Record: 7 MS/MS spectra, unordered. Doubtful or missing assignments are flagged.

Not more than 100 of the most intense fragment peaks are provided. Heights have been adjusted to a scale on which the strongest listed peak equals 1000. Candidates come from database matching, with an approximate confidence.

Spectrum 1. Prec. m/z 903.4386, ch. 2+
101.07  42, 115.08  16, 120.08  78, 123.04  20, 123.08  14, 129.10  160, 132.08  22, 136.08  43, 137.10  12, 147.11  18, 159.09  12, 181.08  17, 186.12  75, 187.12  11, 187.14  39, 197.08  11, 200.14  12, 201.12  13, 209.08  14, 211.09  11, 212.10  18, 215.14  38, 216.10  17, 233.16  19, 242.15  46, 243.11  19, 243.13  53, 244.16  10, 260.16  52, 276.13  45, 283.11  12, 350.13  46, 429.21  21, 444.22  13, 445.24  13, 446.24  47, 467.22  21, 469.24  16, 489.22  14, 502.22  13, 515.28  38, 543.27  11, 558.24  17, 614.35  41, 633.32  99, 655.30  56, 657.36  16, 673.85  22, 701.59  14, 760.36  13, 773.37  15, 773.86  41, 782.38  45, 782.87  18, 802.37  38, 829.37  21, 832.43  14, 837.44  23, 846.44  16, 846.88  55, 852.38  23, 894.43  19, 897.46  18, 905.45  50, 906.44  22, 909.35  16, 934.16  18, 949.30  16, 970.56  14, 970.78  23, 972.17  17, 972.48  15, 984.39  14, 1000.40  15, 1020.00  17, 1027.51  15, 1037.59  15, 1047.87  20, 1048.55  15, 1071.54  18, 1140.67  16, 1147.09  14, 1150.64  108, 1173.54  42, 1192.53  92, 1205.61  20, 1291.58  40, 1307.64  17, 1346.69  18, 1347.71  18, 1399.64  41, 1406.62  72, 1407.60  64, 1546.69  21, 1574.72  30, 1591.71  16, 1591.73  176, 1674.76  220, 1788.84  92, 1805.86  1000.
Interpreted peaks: p at 1805.86, b14 at 1674.76, y13 at 1591.73, y9 at 1192.53, imm. F at 120.08, y11 at 1406.62, y5 at 655.30, y14++ at 846.88, y2-NH3 at 243.13, y2 at 260.16, y2-H2O at 242.15, imm. Q at 101.07, b12 at 1399.64, b13++ at 773.86, b6 at 614.35, y10 at 1291.58, a2 at 187.14, b2 at 215.14, b5 at 515.28, y6 at 802.37, y13-NH3 at 1574.72, b14-NH3++ at 829.37, b13 at 1546.69, p-H2O++ at 894.43, y4 at 558.24, a3 at 244.16
Call: LTGKDVNFEFPEFQL with a sodium ion in place of a proton (+21.982 Da); the site is not settled
Estimated confidence: 0.90
Precursor neutral mass: 1804.863 Da

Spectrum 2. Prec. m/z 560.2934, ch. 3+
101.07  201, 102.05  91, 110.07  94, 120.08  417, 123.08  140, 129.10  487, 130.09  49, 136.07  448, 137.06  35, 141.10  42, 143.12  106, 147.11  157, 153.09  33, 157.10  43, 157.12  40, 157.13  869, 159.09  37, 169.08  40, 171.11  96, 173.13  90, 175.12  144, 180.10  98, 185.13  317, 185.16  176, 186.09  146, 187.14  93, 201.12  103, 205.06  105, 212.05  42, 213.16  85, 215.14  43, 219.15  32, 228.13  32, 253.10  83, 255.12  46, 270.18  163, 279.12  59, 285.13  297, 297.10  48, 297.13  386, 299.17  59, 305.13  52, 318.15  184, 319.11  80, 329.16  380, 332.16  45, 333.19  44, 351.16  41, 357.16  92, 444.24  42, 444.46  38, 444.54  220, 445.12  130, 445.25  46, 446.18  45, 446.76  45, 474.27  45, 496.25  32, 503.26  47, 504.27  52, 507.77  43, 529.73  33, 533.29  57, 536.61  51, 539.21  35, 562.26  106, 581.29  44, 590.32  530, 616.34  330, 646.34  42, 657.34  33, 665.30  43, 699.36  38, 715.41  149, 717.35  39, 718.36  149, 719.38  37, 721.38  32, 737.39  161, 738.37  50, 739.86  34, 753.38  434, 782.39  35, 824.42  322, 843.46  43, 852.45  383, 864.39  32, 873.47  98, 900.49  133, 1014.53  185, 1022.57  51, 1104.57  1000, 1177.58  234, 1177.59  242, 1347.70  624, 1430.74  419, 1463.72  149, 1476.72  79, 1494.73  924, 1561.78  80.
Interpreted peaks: y12 at 1494.73, a2 at 157.13, y11 at 1347.70, y1-H2O at 129.10, imm. Y at 136.07, y12-CH4SO at 1430.74, y4 at 616.34, b2 at 185.13, y9 at 1177.59, imm. Q at 101.07, y8 at 1014.53, int(LM(+15.99)G) at 318.15, y1 at 147.11, y5 at 715.41, y7 at 900.49, y13+++ at 536.61, y1-NH3 at 130.09, y3 at 503.26, b3 at 332.16, y8++ at 507.77, y6 at 843.46
Call: ALM(+15.99)GLYNGQVLC(+57.02)K(+68.03)K
Estimated confidence: 0.90
PTMs: oxidation on M3, carbamidomethylation on C12 and crotonylation on K13
Calculated mass: 1677.8582 Da
Precursor error: +0.1 ppm
Precursor neutral mass: 1677.858 Da

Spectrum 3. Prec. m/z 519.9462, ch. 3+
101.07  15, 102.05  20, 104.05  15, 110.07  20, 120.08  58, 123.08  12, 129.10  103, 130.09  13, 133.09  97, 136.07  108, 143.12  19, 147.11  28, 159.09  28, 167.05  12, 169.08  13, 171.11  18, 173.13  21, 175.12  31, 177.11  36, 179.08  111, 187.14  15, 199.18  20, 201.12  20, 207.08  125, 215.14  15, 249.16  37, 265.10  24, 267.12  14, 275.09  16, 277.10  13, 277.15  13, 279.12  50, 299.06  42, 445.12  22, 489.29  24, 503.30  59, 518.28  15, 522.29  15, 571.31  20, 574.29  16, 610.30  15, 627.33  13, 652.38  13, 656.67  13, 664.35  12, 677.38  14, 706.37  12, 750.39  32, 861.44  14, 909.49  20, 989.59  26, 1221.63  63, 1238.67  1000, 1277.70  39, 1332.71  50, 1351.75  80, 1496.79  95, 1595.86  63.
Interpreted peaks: y10 at 1238.67, b1 at 207.08, a1 at 179.08, imm. Y at 136.07, y11 at 1351.75, y10-NH3 at 1221.63, y1 at 175.12, imm. W at 159.09, y3 at 489.29, y9++ at 571.31
Call: (+43.01)-YIPNRGPLDKWR
Estimated confidence: 0.35
Precursor neutral mass: 1556.817 Da

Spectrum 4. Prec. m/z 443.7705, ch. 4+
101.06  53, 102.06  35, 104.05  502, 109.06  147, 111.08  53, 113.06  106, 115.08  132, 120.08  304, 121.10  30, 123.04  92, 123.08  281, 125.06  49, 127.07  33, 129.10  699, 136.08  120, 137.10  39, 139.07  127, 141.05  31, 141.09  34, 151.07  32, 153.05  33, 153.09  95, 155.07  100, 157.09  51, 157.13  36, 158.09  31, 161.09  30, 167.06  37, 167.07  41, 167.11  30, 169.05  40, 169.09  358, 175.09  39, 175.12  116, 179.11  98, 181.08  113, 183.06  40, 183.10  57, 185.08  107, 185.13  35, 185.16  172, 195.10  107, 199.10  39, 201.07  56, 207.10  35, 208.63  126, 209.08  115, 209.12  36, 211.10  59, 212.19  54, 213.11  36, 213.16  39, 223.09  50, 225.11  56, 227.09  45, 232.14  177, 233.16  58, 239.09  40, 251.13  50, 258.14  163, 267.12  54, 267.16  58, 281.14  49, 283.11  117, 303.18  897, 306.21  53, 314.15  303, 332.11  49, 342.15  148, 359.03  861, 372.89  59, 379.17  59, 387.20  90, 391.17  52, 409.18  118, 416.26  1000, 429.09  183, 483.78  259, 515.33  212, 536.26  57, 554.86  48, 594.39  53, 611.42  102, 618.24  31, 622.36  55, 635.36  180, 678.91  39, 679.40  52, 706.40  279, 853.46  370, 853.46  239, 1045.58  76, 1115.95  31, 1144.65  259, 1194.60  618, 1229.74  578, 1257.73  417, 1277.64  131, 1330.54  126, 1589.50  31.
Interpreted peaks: y4 at 416.26, y3 at 303.18, a11 at 1229.74, imm. M at 104.05, b11 at 1257.73, imm. F at 120.08, b10 at 1144.65, y5 at 515.33, y2 at 232.14, b2 at 258.14, y4++ at 208.63, y1 at 175.12, b3-H2O at 387.20, b9 at 1045.58, b4 at 536.26, int(PGKVVL) at 594.39, y11++ at 554.86, b12++ at 678.91, y1-NH3 at 158.09
Call: GK(+72.02)FMKPGKVVLVLAGR
Estimated confidence: 0.75
Precursor neutral mass: 1771.053 Da

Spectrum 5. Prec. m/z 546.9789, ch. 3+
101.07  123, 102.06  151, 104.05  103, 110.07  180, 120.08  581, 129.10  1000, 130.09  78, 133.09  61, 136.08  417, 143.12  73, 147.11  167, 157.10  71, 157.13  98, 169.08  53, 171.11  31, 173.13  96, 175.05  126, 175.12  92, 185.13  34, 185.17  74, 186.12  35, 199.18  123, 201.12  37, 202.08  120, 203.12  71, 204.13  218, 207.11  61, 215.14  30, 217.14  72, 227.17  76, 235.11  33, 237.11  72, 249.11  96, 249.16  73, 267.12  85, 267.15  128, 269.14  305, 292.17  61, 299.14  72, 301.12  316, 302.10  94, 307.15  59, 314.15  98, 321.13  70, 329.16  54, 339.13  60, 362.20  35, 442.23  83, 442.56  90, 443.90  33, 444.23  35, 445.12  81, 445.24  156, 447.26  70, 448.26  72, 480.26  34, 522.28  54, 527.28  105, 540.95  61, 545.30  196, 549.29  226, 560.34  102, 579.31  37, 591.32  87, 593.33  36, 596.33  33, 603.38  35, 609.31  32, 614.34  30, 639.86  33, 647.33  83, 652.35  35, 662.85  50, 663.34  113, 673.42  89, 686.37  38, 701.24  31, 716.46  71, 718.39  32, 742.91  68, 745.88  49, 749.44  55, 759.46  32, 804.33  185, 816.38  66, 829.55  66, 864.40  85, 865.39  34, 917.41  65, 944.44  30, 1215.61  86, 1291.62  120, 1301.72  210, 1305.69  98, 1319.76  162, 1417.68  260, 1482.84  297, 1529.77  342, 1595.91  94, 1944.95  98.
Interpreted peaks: a1 at 129.10, imm. Y at 136.08, y13 at 1482.84, y2 at 204.13, y1 at 147.11, y12 at 1319.76, imm. Q at 101.07, y5 at 560.34, y6 at 673.42, y1-NH3 at 130.09, b3 at 448.26, b1 at 157.10, y4 at 447.26, a2 at 292.17, y2-H2O at 186.12, y11++ at 596.33, b12++ at 718.39
Call: (+43.01)-IYKIGQGYLIKDGK
Estimated confidence: 0.85
PTMs: carbamylation on the N-terminus
Calculated mass: 1637.9141 Da
Precursor error: +0.5 ppm
Precursor neutral mass: 1637.915 Da

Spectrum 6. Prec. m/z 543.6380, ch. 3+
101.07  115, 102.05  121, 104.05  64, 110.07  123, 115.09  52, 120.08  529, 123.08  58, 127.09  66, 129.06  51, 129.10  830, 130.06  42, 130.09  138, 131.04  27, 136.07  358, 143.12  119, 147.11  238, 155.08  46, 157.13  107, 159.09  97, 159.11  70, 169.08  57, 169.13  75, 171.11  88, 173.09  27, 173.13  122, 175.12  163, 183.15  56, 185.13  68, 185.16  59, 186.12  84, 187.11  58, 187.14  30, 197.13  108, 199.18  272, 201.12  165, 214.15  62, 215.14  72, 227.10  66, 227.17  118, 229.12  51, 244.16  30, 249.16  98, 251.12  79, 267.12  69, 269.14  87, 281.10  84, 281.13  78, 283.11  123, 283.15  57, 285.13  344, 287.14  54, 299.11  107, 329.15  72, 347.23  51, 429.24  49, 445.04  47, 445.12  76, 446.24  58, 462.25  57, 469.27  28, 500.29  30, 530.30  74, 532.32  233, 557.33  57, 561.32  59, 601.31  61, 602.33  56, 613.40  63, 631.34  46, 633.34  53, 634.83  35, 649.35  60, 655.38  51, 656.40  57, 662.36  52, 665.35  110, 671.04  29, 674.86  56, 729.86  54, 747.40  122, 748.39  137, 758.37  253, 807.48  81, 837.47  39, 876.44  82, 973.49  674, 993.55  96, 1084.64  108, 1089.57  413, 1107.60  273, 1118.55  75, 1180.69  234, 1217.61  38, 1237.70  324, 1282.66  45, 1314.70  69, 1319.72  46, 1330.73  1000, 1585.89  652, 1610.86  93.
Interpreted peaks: y1-H2O at 129.10, y8 at 973.49, y1 at 147.11, y1-NH3 at 130.09, y6 at 747.40, imm. E at 102.05, imm. W at 159.09, y7 at 876.44, y5 at 561.32, b6 at 656.40, y4 at 462.25, b5 at 557.33, y3 at 347.23, b4 at 429.24, b11 at 1282.66, y13+++ at 500.29, b1 at 131.04
Call: (+43.01)-SGKLKVPEWVDTVK
Estimated confidence: 0.30
Other possibilities: SGK(+43.01)LKVPEWVDTVK - 0.05
Precursor neutral mass: 1627.892 Da

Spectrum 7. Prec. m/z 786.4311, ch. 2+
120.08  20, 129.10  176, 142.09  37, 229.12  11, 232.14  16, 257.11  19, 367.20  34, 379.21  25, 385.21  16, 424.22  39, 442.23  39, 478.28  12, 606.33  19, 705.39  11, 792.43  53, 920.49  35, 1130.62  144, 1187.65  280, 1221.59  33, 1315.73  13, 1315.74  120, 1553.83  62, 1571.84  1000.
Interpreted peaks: no ion series assigned
Call: unassigned
Precursor neutral mass: 1570.848 Da

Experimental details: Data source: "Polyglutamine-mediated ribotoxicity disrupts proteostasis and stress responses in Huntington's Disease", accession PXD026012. Species listed for the study: Homo sapiens and Mus musculus. The study asks how polyglutamine-expanded huntingtin disrupts translation, leading to ribosome pausing, collisions and eIF5A depletion in Huntington's disease models. Proteomics was done on isolated polysomes, including RNase-digested polysomes, and on detergent-resistant aggregate fractions from HD mouse brain and cultured cells. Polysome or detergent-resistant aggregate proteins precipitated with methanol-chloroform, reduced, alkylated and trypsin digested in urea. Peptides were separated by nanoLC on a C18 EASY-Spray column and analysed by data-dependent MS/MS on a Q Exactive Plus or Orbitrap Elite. Enzyme used for proteolysis: trypsin. Peaks come from MaxQuant's processed lists, in which most multiply charged fragments are given as 1+.